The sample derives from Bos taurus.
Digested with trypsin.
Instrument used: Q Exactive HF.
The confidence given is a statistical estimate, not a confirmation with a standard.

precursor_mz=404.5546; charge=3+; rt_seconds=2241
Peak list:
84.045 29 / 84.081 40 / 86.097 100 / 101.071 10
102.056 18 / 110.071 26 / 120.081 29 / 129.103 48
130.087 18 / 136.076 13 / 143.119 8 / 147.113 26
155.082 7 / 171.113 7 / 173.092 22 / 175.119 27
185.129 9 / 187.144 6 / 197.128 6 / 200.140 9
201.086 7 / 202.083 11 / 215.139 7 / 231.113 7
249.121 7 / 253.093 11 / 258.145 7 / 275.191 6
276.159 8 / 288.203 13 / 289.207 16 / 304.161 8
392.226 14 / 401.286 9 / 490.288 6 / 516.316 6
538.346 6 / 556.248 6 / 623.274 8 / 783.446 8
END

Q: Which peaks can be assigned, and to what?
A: 86.097 imm(L/I), 110.071 imm(H), 175.119 y1, 202.083 b2, 288.203 y2, 392.226 y7++, 401.286 y3, 538.346 y4, 783.446 y7

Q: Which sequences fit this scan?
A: SNNLGTSHLLR [0.99]